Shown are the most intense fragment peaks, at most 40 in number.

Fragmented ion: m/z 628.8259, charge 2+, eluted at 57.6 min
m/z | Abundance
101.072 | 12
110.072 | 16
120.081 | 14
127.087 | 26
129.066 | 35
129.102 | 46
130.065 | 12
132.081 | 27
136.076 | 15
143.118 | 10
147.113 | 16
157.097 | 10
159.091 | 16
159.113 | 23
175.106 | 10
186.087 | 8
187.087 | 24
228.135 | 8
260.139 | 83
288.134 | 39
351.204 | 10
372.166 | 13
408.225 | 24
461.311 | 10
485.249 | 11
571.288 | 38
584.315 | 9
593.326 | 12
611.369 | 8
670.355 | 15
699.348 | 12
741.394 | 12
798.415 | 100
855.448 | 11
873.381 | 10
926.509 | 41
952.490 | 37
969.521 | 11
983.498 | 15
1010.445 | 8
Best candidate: [Carbamyl]-TWKGAVYGGFK 0.90 or TWK[Carbamyl]GAVYGGFK 0.05
Same sequence; the site is what is uncertain.
Mods: carbamylation on the N-terminus | Monoisotopic mass: 1255.6350 Da | Mass error: +1.8 ppm | Source protein: All-trans-retinol dehydrogenase [NAD(+)] ADH1B (ADH1B, P00325) | Residues: 314-324 | Species: Homo sapiens | Residues the ladder does not order: T1-W2, G9-F10
Peak labels for the leading candidate:
  147.113 y1+ +K
  351.204 y3+ +GF
  408.225 y4+ +G
  571.288 y5+ +Y
  670.355 y6+ +V
  741.394 y7+ +A
  798.415 y8+ +G
  926.509 y9+ +K
  129.102 y1-H2O+
  228.135 int(GAV)
  120.081 imm. F
  136.076 imm. Y
  159.091 imm. W

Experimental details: The sample analysed here came from Homo sapiens. Sample conditions: material: liver tissue; method: LC-MS/MS, Q Exactive HF. Protease for the digest: trypsin. Fragmentation technique: HCD.